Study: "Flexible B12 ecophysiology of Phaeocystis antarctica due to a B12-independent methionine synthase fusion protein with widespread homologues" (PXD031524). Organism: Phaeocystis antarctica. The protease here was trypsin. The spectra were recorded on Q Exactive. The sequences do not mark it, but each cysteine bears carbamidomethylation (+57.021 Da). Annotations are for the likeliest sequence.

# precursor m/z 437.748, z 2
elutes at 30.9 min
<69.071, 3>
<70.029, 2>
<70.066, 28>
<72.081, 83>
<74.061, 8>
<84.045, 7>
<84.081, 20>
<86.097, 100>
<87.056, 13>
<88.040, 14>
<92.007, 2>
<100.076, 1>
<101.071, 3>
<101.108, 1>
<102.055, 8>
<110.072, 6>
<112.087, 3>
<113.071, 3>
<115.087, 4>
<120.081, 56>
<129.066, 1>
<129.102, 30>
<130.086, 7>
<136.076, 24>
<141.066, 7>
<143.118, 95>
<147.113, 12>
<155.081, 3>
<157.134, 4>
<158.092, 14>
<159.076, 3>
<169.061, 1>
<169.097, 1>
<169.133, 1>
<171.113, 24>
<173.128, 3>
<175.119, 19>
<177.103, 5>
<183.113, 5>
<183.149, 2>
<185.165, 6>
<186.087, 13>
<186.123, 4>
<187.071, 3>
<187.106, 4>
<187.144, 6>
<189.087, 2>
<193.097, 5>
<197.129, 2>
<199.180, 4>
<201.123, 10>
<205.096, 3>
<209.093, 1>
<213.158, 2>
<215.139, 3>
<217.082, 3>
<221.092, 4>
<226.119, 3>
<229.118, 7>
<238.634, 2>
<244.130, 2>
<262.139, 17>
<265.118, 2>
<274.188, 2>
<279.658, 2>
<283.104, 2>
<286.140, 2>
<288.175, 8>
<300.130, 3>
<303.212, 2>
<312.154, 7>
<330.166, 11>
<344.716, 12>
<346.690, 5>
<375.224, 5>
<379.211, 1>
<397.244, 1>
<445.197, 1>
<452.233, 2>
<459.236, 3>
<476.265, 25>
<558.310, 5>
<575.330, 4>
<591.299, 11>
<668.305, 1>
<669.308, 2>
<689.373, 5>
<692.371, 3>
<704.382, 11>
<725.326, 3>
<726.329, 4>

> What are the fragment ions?
72.081,immonium V
74.061,immonium T
84.081,immonium K-NH3
86.097,immonium L/I
88.040,immonium D
101.108,immonium K
129.102,y1-H2O
130.086,y1-NH3
143.118,a2
147.113,y1
171.113,b2
185.165,int(VI-CO)
187.144,int(TI-CO)
189.087,int(DT-CO)
197.129,int(TI-H2O)
201.123,int(ID-CO)
213.158,int(VI)
215.139,int(TI)
217.082,int(DT)
229.118,int(ID)
244.130,y2-H2O
262.139,y2
312.154,int(IDT-H2O)
330.166,int(IDT)
375.224,y3
591.299,y5
704.382,y6

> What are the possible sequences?
AVIDTIDK (confident, 99%)

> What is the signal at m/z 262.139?
At m/z 262.139 the ion is y2, which denotes the last 2 residues (DK), charge 1+.